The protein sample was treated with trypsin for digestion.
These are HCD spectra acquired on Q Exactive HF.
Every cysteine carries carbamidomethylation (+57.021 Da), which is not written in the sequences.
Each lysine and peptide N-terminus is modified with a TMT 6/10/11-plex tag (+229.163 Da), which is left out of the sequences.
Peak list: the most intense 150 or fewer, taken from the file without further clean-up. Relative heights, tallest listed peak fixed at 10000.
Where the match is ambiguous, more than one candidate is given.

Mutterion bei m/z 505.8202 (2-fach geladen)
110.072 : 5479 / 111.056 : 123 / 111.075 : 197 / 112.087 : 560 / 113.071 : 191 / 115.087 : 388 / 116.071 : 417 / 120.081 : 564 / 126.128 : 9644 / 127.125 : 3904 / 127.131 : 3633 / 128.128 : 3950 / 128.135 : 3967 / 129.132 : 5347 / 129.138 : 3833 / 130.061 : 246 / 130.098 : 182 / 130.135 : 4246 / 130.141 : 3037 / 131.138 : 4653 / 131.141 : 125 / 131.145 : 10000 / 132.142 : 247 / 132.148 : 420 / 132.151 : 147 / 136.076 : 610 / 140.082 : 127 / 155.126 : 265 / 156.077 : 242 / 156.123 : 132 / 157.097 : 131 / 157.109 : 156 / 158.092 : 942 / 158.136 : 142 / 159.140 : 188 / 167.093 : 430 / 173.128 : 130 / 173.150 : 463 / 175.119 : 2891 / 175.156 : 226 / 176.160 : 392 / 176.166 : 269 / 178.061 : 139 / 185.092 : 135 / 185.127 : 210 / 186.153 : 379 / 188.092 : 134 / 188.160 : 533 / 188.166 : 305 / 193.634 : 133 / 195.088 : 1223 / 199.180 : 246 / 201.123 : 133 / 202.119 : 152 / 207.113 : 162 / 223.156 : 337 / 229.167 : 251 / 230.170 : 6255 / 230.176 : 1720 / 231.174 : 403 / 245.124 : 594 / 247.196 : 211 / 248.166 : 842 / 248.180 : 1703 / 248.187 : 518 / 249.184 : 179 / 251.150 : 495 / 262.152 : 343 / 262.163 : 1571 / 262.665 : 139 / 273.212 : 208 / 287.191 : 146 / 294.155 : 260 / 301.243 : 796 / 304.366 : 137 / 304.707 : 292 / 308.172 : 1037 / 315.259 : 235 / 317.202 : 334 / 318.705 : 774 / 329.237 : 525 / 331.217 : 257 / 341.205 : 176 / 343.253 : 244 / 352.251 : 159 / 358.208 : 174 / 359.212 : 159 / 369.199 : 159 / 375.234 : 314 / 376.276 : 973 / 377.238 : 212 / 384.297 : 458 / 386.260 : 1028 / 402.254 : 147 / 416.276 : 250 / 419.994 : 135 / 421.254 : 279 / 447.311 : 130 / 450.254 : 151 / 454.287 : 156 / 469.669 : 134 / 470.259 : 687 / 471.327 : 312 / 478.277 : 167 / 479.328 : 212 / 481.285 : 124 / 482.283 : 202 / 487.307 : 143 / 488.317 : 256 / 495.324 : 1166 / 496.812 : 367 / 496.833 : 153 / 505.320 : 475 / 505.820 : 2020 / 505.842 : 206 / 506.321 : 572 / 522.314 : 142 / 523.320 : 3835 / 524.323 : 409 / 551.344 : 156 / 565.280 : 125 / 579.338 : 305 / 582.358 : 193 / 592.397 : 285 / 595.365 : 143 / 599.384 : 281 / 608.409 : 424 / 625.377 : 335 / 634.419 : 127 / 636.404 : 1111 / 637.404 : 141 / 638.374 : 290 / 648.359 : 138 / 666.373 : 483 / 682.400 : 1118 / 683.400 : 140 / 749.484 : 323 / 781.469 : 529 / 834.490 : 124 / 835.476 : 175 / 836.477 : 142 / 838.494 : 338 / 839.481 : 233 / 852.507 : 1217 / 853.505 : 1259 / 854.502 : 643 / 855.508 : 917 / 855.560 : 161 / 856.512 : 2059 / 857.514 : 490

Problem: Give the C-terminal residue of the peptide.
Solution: R, that is, arginine.

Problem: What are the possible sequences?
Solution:
* VGHLLSR: 0.99

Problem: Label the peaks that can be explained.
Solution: 110.07 [imm H]; 111.08 [imm H iso1]; 112.09 [imm R-NH3]; 126.13 [reporter]; 127.13 [reporter]; 127.13 [reporter]; 128.13 [reporter]; 128.14 [reporter]; 129.13 [reporter]; 129.14 [reporter]; 130.14 [reporter]; 130.14 [reporter]; 131.14 [reporter]; 131.14 [reporter]; 131.15 [reporter]; 132.14 [reporter iso1]; 132.15 [reporter iso1]; 157.11 [y1-H2O]; 158.09 [y1-NH3]; 175.12 [y1]; 230.17 [cleaved tag]; 231.17 [cleaved tag iso1]; 245.12 [y2-NH3]; 262.15 [y2]; 301.24 [a1]; 308.17 [int(GHL)]; 318.71 [b4^2]; 329.24 [b1]; 358.21 [y3-NH3]; 375.23 [y3]; 386.26 [b2]; 421.25 [int(GHLL)]; 488.32 [y4]; 495.32 [a3]; 496.81 [parent-H2O^2]; 505.82 [parent^2]; 506.32 [parent^2 iso1]; 523.32 [b3]; 524.32 [b3 iso1]; 608.41 [a4]; 625.38 [y5]; 636.40 [b4]; 637.40 [b4 iso1]; 682.40 [y6]; 683.40 [y6 iso1]; 749.48 [b5]

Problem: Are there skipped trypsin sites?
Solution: None.